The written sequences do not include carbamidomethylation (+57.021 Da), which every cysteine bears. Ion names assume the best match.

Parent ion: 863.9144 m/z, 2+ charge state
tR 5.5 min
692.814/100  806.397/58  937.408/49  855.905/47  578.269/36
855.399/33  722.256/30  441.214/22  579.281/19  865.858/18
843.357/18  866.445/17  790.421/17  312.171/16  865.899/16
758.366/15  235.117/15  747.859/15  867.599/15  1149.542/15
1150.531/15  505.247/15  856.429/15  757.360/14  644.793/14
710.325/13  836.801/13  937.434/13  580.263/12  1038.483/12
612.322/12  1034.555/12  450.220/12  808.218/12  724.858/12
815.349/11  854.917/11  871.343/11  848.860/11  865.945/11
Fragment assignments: 441.21 = y3 +EHR, 578.27 = y4 +H, 806.40 = y6 +ID, 937.43 = y7 +M, 1150.53 = y9 +NV, 790.42 = b7, 1034.56 = b9 +MI, 747.86 = y12-18^2, 854.92 = precursor-18^2, 855.40 = precursor-17^2, 855.91 = precursor-17^2 13C
Peptide: DVKPHNVMIDHEHR [0.90]
Calculated mass: 1725.8369 Da
Error: -13.1 ppm
Bonds covered: 6 of 13

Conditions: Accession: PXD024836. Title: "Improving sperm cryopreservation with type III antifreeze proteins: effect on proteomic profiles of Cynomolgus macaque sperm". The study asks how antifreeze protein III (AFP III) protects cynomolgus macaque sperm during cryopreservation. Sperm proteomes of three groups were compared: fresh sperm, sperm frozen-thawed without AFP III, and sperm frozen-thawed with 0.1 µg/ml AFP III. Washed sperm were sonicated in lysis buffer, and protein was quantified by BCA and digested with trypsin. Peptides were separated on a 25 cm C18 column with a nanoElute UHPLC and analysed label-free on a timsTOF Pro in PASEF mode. Sample conditions: organism: Macaca fascicularis; material: sperm. Proteins were subjected to digestion with trypsin. Acquisition was done on timsTOF Pro.